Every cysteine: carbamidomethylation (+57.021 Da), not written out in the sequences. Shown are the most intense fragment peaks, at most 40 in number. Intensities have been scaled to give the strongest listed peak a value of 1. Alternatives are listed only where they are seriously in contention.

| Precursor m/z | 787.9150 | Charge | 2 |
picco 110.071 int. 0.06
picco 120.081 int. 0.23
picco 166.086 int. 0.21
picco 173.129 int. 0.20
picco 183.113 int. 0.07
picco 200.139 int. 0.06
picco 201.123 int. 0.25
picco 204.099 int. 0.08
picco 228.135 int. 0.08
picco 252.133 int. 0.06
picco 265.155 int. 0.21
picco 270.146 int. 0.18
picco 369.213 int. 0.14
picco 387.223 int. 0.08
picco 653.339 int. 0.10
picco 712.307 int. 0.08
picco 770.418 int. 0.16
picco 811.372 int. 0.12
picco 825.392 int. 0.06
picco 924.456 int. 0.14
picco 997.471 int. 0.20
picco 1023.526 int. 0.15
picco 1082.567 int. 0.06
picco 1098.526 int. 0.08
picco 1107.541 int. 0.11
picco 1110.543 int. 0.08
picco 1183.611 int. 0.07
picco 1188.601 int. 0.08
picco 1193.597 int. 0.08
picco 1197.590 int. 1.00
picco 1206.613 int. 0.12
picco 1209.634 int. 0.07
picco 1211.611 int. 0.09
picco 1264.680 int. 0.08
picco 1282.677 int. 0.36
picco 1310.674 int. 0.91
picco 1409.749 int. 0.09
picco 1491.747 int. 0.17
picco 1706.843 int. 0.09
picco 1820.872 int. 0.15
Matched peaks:
ion	m/z
b11	1197.590
b12	1310.674
a12	1282.677
b2	201.123
Imm-F	120.081
y2	265.155
y1	166.086
a2	173.129
b3-H2O	270.146
b7	770.418
y8-H2O	924.456
b4-H2O	369.213
b13	1409.749
y10	1188.601
b4	387.223
b2-H2O	183.113
b10	1082.567
Imm-H	110.071
Match: VTSVVFHPSQDLVF
Reliability: confident, 99%
Elemental formula: C74H111N17O21; Monoisotopic mass: 1573.8140 Da; Precursor mass error: +0.9 ppm; Explained intensity: 67%; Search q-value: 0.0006; Protein: Pre-mRNA-processing factor 19 (PRPF19, Q9UMS4); Protein's organism: Homo sapiens; Order not shown by the fragments: V1-T2, S3-V4, V5-H7, P8-Q10

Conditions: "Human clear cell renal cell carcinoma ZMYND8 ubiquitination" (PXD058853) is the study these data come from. Sample origin: Homo sapiens. Experimental condition: strain: HEK293T; material: cell lysate immunoprecipitate; genotype: overexpression of tagged ZMYND8, ubiquitin and SPOP. Proteins were subjected to digestion with trypsin. The spectra were recorded on LTQ Orbitrap Elite. Fragment peaks have been charge-reduced to 1+ wherever their charge could be determined.